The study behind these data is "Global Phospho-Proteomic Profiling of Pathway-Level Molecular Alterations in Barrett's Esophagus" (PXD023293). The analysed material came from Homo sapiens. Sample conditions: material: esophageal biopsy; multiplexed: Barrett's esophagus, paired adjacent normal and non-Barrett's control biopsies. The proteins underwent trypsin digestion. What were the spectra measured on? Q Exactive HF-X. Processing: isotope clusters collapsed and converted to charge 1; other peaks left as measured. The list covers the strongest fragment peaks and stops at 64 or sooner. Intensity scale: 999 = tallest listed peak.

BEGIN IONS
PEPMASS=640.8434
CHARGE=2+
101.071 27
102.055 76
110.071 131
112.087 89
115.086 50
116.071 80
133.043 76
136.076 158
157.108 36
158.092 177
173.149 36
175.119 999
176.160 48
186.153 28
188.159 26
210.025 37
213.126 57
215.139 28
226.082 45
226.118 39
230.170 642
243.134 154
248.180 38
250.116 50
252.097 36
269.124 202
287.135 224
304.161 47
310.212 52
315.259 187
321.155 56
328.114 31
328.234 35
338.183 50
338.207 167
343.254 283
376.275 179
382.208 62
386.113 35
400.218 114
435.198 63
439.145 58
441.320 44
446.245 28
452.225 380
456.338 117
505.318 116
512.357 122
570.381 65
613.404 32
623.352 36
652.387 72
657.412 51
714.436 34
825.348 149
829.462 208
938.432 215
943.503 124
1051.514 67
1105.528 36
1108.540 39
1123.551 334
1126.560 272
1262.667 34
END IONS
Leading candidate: (tmt)-LLGGSGDNYR - 99%
Molecular formula: C52[13C]4H90N15[15N]O18
Calculated monoisotopic mass: 1279.6724 Da
Intensity explained: 54%
Bond coverage: 8 of 9
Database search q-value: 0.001
Protein: Isoform 2 of Dermokine (DMKN, Q6E0U4-2)
Protein's organism: Homo sapiens
Precursor neutral mass: 1279.672 Da
Peak annotations: y1+ 175.119; y2+ 338.183; y3+ 452.225; y8+ 825.348; y9+ 938.432; b1+ 343.254; b2+ 456.338; b4+ 570.381; b5+ 657.412; b6+ 714.436; b7+ 829.462; b8+ 943.503; y1-H2O+ 157.108; y1-NH3+ 158.092; y2-NH3+ 321.155; y3-NH3+ 435.198; a1+ 315.259; immonium R-NH3 112.087; immonium Y 136.076; intact tag 230.170